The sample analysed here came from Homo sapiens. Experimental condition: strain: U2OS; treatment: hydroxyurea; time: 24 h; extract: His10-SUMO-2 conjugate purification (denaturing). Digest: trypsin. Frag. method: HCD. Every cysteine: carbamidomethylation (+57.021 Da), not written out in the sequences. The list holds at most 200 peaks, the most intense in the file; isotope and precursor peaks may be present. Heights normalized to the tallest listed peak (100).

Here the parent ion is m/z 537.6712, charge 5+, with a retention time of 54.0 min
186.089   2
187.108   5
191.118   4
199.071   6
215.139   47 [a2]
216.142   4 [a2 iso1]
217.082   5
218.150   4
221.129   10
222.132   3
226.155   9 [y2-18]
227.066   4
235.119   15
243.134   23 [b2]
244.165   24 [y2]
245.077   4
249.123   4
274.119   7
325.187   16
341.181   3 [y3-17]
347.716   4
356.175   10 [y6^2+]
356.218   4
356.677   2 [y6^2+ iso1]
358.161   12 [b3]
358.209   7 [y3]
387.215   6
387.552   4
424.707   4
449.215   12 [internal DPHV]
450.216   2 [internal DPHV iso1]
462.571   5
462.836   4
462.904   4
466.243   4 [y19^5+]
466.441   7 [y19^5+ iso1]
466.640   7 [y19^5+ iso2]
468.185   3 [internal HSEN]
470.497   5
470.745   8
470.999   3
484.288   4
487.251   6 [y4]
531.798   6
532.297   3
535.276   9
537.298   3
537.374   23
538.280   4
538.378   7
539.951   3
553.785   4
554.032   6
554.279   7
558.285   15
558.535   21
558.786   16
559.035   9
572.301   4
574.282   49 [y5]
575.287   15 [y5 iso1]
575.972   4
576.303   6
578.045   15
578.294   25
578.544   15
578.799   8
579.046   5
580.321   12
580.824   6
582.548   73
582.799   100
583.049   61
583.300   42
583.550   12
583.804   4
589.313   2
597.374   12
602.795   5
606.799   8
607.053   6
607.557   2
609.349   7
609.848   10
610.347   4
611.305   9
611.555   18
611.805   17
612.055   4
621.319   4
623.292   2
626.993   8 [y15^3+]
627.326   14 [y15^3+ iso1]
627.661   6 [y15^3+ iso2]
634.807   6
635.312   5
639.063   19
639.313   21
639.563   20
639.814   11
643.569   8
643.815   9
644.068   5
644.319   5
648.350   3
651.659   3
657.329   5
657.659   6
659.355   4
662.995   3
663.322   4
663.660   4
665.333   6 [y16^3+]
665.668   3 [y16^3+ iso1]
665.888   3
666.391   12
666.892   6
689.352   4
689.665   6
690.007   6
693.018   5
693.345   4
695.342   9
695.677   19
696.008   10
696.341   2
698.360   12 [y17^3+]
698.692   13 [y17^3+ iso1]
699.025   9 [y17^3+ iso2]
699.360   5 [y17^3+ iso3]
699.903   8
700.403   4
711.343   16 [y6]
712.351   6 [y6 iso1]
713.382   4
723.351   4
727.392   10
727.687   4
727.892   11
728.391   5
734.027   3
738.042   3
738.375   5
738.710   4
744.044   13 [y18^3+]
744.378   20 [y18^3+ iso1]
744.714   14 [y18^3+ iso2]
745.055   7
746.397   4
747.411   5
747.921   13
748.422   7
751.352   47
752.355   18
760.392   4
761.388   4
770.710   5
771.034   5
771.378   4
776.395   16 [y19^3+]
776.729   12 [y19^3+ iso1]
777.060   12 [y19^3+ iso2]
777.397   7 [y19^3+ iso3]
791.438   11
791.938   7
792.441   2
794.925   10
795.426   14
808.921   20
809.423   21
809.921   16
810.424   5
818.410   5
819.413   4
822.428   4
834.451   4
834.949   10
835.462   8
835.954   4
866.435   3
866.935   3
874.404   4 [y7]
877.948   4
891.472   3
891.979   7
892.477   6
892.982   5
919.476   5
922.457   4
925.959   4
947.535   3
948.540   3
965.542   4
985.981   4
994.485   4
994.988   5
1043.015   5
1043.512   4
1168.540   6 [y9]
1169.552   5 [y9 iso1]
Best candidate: LEDPHVDIIRRGDFFYHSENPK 0.99
Modified residues: none
Molecular formula: C121H178N34O36
Calculated monoisotopic mass: 2683.3143 Da
Precursor mass error: +2.0 ppm
Share of listed intensity explained: 24%
Cleavages seen: 13 of 21
Precursor neutral mass: 2683.320 Da
Stretches of unproven order: L1-E2, I8-D13, P21-K22